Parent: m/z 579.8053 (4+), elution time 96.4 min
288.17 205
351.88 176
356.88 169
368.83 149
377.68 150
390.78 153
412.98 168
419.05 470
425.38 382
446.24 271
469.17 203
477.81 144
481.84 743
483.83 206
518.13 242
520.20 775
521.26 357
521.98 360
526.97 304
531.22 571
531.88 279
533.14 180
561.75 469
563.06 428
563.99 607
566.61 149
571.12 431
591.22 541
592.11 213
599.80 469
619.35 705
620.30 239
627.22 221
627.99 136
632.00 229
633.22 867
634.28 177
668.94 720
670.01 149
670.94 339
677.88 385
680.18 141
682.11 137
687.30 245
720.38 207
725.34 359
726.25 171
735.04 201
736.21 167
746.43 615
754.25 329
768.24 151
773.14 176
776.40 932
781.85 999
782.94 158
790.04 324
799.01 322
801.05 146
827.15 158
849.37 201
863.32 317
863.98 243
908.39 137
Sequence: FKPFTVEIVDSVEAYATMLR (99%)
Mods: none; Formula: C107H166N24O31S; Monoisotopic mass: 2315.1872 Da; Precursor mass error: +2.1 ppm; Explained intensity: 39%; Bond coverage: 11 of 19; Observed mass: 2315.192 Da; Stretches of unproven order: F1-V6, S11-V12, A16-T17, L19-R20
Fragment assignments:
288.17 205 y2
351.88 176 ?
356.88 169 ?
368.83 149 ?
377.68 150 y6++
390.78 153 ?
412.98 168 ?
419.05 470 y3
425.38 382 b7++
446.24 271 ?
469.17 203 ?
477.81 144 y8++
481.84 743 b8++
483.83 206 ?
518.13 242 ?
520.20 775 y4 or b4
521.26 357 ?
521.98 360 ?
526.97 304 ?
531.22 571 b9++
531.88 279 ?
533.14 180 ?
561.75 469 ?
563.06 428 ?
563.99 607 ?
566.61 149 ?
571.12 431 y10++
591.22 541 y5
592.11 213 y5 M+1
599.80 469 ?
619.35 705 ?
620.30 239 ?
627.22 221 ?
627.99 136 ?
632.00 229 ?
633.22 867 ?
634.28 177 ?
668.94 720 ?
670.01 149 ?
670.94 339 ?
677.88 385 y12++
680.18 141 ?
682.11 137 b12++
687.30 245 ?
720.38 207 b6
725.34 359 ?
726.25 171 ?
735.04 201 ?
736.21 167 ?
746.43 615 b13++
754.25 329 y6
768.24 151 ?
773.14 176 ?
776.40 932 ?
781.85 999 b14++
782.94 158 ?
790.04 324 ?
799.01 322 y14++
801.05 146 ?
827.15 158 ?
849.37 201 b7
863.32 317 b15++
863.98 243 ?
908.39 137 ?

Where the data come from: The sample was digested using trypsin. Note that fragmentation was by CID. Fragment masses are of low resolution, good to about 0.5 m/z.